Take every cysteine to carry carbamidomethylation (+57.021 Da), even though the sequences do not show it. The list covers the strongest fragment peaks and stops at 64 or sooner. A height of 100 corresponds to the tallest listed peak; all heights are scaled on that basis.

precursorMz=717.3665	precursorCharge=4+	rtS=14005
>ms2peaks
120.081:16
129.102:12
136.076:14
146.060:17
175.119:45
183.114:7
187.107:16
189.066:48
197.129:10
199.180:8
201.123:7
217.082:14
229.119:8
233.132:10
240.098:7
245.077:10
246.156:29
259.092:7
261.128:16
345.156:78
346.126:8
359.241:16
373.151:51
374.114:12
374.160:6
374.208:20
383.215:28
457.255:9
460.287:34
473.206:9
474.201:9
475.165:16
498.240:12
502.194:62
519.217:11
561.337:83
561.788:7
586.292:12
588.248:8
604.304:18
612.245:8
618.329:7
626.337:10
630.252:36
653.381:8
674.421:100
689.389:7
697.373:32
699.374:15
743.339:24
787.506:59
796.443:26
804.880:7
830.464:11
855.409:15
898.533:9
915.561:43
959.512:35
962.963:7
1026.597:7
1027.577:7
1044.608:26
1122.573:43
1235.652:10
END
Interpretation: M[Oxidation]LLTEILLDVTDEEIYYVAKDAHR
Assignment confidence: 0.99
Alternative assignments: none found
Chemical formula: C128H204N30O42S
Calculated monoisotopic mass: 2865.4470 Da
Error: -3.5 ppm
Bond coverage: 15 of 23
Observed mass: 2865.437 Da
Stretches of unproven order: M1-L2, T4-E5, L8-V10, D12-E14, A22-H23
Interpreted peaks: y1 = 175.119, y9 = 1122.573, y8 = 959.512, y6 = 697.373, y3 = 383.215, y7 = 796.443, b3 = 374.208, b5 = 604.304, b2 = 261.128, int TDEE = 475.165, y14^2+ = 855.409, b6-H2O = 699.374, immonium Y = 136.076, y4 = 498.240, b5-H2O = 586.292, b7 = 830.464, y6^3+ = 233.132, y5 = 626.337, b2-CH4SO = 197.129, y10 = 1235.652, b4-H2O = 457.255, int TDE = 346.126, y9^2+ = 561.788, y10^2+ = 618.329, y13^2+ = 804.880

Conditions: Species sampled: Homo sapiens. Experimental condition: material: primary fibroblasts; treatment: untreated control; extract: nuclear protein fraction; method: LC-MS/MS Q Exactive, data-dependent, label-free. Digestion: trypsin. MS/MS fragmentation: HCD.